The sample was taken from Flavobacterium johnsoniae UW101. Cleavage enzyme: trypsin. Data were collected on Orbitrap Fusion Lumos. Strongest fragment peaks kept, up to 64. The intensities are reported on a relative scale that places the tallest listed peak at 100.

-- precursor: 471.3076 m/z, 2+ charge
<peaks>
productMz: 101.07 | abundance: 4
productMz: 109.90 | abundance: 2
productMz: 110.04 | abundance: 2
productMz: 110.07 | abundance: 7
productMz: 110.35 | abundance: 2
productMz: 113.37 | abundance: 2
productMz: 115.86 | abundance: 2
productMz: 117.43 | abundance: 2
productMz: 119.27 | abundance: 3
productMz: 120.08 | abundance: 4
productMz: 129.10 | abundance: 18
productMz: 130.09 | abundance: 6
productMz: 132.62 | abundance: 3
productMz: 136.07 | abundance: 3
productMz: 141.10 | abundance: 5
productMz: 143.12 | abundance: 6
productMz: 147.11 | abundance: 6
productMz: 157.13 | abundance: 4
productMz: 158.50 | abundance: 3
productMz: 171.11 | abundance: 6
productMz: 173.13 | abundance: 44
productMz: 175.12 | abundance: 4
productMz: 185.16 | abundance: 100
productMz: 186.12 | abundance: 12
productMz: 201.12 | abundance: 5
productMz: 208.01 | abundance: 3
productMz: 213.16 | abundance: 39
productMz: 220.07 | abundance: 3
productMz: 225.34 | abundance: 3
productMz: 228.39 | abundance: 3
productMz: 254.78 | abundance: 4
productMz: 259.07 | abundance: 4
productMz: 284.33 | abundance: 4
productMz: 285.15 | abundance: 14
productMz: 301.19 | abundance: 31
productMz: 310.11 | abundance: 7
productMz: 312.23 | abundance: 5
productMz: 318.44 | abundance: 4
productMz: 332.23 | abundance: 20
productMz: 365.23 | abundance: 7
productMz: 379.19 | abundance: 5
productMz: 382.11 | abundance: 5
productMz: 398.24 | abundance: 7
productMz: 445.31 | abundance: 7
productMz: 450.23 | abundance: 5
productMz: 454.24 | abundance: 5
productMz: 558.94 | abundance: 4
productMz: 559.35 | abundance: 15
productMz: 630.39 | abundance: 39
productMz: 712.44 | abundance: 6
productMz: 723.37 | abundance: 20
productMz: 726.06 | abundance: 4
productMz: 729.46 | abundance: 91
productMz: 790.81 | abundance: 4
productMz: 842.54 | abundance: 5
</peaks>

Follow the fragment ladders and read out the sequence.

Since the precursor at m/z 471.3076 has charge 2+, its neutral mass is 940.601 Da.

Here is the y series, read from the C-terminus and starting from water plus a proton (19.018):
y1 147.11: +128.09 = K
y2 332.23: +185.12 = K(+57.02)
y3 445.31: +113.08 = L/I
y4 559.35: +114.04 = N
y5 630.39: +71.04 = A
y6 729.46: +99.07 = V
y7 842.54: +113.08 = L/I
The last y ion falls 99.07 short of MH+, which corresponds to V

b ions in order from the N-terminus, measured from a proton (1.007):
b2 213.16: +212.15 = a gap that could be L/I + V
b3 312.23: +99.07 = V

Match: VIVANLK[+57.0215]K, calculated mass 940.607 Da. These steps cannot tell L from I.

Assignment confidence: 90%
Peak identities: 129.10 = y1-H2O; 130.09 = y1-NH3; 143.12 = internal-VA-CO; 147.11 = y1; 171.11 = internal-VA; 185.16 = a2; 213.16 = b2; 285.15 = internal-VAN; 312.23 = b3; 332.23 = y2; 365.23 = y6^2; 398.24 = internal-IVAN; 445.31 = y3; 559.35 = y4; 630.39 = y5; 729.46 = y6; 842.54 = y7